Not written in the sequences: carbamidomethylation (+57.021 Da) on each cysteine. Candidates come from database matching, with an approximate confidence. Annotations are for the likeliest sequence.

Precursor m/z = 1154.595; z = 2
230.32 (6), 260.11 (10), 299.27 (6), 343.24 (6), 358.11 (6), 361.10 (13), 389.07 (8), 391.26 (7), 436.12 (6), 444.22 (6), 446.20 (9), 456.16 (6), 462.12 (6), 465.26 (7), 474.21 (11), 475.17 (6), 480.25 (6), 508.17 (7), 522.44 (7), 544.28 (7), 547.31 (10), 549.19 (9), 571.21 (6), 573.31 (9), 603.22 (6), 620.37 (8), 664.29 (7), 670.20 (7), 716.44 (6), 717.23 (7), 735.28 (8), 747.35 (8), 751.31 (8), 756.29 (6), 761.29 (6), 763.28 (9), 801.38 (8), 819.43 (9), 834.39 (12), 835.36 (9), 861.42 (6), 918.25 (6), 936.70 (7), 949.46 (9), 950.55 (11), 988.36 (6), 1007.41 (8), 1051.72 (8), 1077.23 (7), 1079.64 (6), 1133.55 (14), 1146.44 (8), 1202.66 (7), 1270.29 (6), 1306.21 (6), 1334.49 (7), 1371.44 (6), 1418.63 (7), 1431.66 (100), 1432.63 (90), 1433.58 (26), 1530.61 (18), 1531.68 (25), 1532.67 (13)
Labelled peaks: 436.12 y3 +TCR; 549.19 y4 +L; 664.29 y5 +D; 763.28 y6 +V; 949.46 y8 +SV; 1334.49 y12; 1431.66 y13 +P; 716.44 y13²⁺; 1530.61 y14 +V; 474.21 b5; 1146.44 b11; 456.16 b5-H2O; 603.22 b6-H2O; 761.29 b7-NH3; 446.20 a5; 1432.63 y13 iso1
Suggested sequence: LTGMAFR(cit)VPTANVSVVDLTCR
Estimated probability: 0.90
Also possible: none found
Formula: C99H166N28O31S2
Calculated mass: 2307.1715 Da
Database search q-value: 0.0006
Protein match: Glyceraldehyde-3-phosphate dehydrogenase (GAPDH, P04406)
Location: 228-248
Organism: Homo sapiens

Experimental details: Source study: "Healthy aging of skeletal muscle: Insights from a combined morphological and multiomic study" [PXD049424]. Taxonomy: Homo sapiens. Digestion enzyme: trypsin. Which instrument and fragmentation? Orbitrap Fusion Lumos and HCD. Low-resolution MS/MS; allow 0.5 m/z on fragment masses.